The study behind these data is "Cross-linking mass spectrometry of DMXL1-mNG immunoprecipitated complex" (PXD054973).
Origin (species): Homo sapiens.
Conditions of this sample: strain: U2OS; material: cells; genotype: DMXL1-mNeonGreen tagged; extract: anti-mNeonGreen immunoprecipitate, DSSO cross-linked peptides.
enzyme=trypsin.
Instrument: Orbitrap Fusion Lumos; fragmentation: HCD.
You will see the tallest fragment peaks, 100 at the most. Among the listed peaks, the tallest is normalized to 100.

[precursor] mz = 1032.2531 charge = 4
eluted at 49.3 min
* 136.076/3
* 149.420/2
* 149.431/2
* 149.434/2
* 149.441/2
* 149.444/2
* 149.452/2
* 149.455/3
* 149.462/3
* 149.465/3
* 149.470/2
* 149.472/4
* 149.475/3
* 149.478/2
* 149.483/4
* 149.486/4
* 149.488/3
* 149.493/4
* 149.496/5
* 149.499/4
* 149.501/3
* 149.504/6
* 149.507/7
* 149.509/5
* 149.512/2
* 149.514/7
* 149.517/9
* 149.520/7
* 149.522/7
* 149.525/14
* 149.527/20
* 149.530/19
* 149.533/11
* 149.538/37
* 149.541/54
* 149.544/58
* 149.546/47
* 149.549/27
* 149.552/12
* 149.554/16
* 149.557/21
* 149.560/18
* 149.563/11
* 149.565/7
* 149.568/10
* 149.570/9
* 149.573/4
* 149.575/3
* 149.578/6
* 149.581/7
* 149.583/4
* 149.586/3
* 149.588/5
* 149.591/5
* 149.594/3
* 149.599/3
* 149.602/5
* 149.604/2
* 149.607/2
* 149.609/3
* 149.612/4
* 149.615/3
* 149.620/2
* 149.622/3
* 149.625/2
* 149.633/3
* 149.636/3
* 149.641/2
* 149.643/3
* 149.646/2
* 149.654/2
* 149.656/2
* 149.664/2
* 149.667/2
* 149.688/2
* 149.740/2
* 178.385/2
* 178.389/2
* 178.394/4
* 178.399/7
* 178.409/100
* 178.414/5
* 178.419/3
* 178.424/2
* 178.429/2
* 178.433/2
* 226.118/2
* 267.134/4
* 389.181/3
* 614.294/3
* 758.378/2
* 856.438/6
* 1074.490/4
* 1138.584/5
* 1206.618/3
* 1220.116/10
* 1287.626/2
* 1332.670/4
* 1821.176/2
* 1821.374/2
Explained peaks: y2 = 267.13; y8 = 1074.49; b13++ = 758.38; b15++ = 856.44; b20++ = 1138.58; b21++ = 1220.12; b23++ = 1332.67; b11-H2O = 1206.62; imm. Y = 136.08
Proposed sequence: RIGRFGYGYGPYQPVPEQPLYPQPYQPQYQQYTF (about even)
Measured neutral mass: 4124.983 Da